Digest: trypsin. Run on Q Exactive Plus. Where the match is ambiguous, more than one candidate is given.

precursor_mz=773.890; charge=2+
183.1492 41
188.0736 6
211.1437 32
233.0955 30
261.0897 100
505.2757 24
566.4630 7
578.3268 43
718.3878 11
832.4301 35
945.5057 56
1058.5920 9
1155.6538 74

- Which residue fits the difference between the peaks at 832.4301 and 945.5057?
  Difference 113.0756, in line with leucine or isoleucine (L/I) (residue mass 113.0841).

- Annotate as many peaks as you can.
  int PI-CO	183.1492
int PI	211.1437
a2+	233.0955
b2+	261.0897
y5+	505.2757
y11++	578.3268
y7+	718.3878
y8+	832.4301
y9+	945.5057
y10+	1058.5920
y11+	1155.6538

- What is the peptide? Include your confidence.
  MEMPILNNVSGSVR
How sure: firm, 99%

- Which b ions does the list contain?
  b2.

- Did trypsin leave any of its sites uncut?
  None present.